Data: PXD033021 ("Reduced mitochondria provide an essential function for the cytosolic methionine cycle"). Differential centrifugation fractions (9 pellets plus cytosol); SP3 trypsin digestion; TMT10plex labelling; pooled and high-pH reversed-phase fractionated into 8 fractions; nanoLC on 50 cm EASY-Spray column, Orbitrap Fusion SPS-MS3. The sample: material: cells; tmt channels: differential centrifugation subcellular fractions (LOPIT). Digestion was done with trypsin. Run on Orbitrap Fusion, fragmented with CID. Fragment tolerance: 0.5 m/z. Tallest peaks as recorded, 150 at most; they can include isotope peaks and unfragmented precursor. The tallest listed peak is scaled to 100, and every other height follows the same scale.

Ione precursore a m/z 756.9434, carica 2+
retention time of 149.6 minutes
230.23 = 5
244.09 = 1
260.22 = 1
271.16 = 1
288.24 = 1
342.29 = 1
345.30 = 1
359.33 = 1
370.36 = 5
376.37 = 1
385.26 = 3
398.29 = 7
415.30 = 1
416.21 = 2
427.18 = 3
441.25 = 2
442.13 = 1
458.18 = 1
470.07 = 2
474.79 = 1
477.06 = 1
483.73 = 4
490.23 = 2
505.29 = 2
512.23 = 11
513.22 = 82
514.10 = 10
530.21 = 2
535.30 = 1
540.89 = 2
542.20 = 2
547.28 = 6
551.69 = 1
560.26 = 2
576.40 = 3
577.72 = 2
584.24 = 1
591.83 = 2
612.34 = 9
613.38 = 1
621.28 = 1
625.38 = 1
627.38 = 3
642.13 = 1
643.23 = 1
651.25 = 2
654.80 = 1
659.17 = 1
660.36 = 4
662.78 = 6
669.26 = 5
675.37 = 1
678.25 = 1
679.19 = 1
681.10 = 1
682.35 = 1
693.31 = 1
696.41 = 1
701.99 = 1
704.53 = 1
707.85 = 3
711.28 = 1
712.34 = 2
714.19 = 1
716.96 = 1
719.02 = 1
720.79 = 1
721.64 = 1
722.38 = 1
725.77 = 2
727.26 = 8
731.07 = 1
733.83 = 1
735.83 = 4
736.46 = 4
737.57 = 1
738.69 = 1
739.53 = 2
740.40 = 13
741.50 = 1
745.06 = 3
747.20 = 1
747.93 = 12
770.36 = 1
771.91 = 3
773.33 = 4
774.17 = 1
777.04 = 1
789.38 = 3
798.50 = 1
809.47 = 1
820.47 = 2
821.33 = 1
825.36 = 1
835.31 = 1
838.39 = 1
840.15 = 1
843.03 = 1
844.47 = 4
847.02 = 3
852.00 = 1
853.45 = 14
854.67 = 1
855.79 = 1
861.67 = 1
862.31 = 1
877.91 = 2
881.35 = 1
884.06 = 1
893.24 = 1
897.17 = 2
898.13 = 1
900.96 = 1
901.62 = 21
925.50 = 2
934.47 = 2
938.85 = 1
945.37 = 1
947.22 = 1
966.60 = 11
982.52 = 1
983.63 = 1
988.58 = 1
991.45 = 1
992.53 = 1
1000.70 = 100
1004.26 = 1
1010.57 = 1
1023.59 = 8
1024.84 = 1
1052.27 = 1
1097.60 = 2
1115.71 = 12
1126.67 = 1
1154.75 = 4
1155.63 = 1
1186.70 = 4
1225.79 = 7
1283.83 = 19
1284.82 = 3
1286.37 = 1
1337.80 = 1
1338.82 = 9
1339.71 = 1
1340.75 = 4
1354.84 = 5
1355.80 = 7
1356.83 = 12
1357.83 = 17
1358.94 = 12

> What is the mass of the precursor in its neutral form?
The neutral mass is 1511.872 Da, from (m/z − 1.00728) × 2.

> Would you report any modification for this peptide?
Yes. Reportable: a TMT 6/10/11-plex tag on the N-terminus.

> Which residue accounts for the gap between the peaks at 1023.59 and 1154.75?
The gap is 131.16, which matches methionine (M), residue mass 131.04.

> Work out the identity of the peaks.
547.28 (y5) | 660.36 (y6 +L) | 844.47 (y8 +AL) | 901.62 (y9 +G) | 1000.70 (y10 +V) | 1115.71 (y11 +D) | 1186.70 (y12 +A) | 398.29 (b2 +(tmt)-PA) | 513.22 (b3 +D) | 612.34 (b4 +V) | 669.26 (b5 +G) | 740.40 (b6 +A) | 853.45 (b7 +L) | 966.60 (b8 +L) | 1023.59 (b9 +G) | 1154.75 (b10 +M) | 1225.79 (b11 +A) | 1338.82 (b12 +L) | 530.21 (y5-NH3) | 651.25 (b5-H2O) | 370.36 (a2) | 747.93 (prec-H2O 2+) | 514.10 (b3 M+1) | 613.38 (b4 M+1) | 741.50 (b6 M+1) | 1155.63 (b10 M+1) | 1339.71 (b12 M+1)

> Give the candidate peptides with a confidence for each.
1) (tmt)-PADVGALLGMALR (99%)

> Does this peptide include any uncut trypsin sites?
None.

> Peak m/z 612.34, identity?
m/z 612.34: b4, the first 4 residues (PADV), charge 1+.

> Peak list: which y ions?
y5, y6, y8, y9, y10, y11 and y12.